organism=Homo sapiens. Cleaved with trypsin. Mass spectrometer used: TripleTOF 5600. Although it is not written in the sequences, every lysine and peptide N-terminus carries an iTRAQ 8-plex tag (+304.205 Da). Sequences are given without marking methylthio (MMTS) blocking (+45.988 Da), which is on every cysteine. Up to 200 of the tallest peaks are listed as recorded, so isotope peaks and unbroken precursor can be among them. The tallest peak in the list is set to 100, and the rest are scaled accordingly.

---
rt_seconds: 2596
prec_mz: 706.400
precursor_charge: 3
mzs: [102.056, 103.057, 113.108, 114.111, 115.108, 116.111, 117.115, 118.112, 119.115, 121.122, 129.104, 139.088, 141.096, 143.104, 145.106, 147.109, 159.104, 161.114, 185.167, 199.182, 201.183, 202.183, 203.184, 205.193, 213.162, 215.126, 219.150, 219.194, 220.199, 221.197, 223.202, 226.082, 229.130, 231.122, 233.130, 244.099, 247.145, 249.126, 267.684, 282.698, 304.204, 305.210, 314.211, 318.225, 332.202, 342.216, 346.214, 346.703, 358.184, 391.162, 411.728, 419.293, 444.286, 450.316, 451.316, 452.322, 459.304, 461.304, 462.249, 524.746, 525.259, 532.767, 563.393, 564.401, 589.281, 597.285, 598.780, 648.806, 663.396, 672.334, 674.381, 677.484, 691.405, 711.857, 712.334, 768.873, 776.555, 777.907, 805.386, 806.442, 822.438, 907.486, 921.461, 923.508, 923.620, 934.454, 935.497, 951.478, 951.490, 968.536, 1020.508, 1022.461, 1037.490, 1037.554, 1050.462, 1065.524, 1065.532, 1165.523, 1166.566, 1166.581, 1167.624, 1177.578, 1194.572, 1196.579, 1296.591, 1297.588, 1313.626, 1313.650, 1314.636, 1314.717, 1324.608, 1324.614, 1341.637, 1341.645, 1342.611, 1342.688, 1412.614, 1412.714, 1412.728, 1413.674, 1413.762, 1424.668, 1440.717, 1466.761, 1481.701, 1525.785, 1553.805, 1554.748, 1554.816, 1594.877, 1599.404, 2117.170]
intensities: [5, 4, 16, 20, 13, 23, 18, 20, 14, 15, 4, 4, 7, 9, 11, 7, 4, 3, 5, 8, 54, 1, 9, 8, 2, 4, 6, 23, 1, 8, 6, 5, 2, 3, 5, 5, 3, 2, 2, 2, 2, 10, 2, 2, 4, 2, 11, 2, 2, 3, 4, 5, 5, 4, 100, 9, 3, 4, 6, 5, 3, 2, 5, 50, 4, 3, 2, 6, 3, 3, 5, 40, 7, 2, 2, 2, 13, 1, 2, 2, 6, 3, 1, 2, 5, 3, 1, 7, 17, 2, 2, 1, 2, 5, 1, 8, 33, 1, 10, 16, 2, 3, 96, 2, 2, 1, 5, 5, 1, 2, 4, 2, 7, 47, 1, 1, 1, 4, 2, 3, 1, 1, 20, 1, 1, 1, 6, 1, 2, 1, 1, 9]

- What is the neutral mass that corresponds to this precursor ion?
  The neutral mass is 2116.178 Da, from (m/z − 1.00728) × 3.

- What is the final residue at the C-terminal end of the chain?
  Lysine (K)

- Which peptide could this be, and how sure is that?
  RTEMENEFVLIK [confident]

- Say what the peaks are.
  imm. E (102.056); reporter ion (113.108); reporter ion (114.111); reporter ion (115.108); reporter ion (116.111); reporter ion (117.115); reporter ion (118.112); reporter ion (119.115); reporter ion (121.122); internal VL-CO (185.167); internal VL (213.162); internal FV-CO (219.150); internal FV (247.145); tag ion (305.210); internal NEF (391.162); b_4^2 (411.728); y_1 (451.316); y_1 iso1 (452.322); b_6-NH3^2 (524.746); y_2 (564.401); b_7-NH3^2 (589.281); b_3-NH3 (674.381); y_3 (677.484); b_3 (691.405); b_9-H2O^2 (711.857); b_9-NH3^2 (712.334); b_10-NH3^2 (768.873); y_4 (776.555); b_4 (822.438); y_5 (923.620); b_5-NH3 (934.454); b_5 (951.490); b_6 (1065.532); a_7 (1166.581); b_7 (1194.572); a_8 (1313.650); b_8-NH3 (1324.614); b_8 (1341.637); a_9 (1412.714); b_9 (1440.717); b_10 (1553.805); b_10 iso1 (1554.816)

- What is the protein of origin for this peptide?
  Keratin, type II cytoskeletal 8 (KRT8, P05787), residues 186 to 197.

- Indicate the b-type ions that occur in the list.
  b3, b4, b5, b6, b7, b8, b9 and b10.